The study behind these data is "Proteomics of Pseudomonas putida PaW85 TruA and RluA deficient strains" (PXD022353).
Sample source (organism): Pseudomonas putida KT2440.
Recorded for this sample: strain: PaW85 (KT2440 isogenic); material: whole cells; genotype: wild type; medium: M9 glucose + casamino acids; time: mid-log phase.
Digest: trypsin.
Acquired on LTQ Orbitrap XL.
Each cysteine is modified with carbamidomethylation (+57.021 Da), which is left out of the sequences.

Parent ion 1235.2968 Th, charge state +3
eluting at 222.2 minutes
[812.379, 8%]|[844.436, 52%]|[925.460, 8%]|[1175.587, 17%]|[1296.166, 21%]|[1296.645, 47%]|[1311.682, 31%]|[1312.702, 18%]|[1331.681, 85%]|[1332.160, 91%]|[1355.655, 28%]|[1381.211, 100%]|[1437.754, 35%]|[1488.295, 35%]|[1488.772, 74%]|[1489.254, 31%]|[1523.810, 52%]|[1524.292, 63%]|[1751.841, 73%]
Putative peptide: TLAENEATIVAELNAVQGKPADIGGYYAPDAELTAK (confidence 90%)
Chemical formula: C163H259N41O57; Calculated monoisotopic mass: 3702.8629 Da; Precursor mass error: +1.5 ppm; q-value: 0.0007; Precursor neutral mass: 3702.869 Da; Residues the ladder does not order: T1-E6, E12-K19, P20-I23, G24-A28, P29-K36
Fragment annotation: 844.44 y8, 1355.66 y13, 1751.84 y17, 1296.17 y25 2+, 1331.68 y26 2+, 1381.21 y27 2+, 1437.75 y28 2+, 1488.30 y29 2+, 1523.81 y30 2+, 812.38 b8-H2O, 925.46 b9-H2O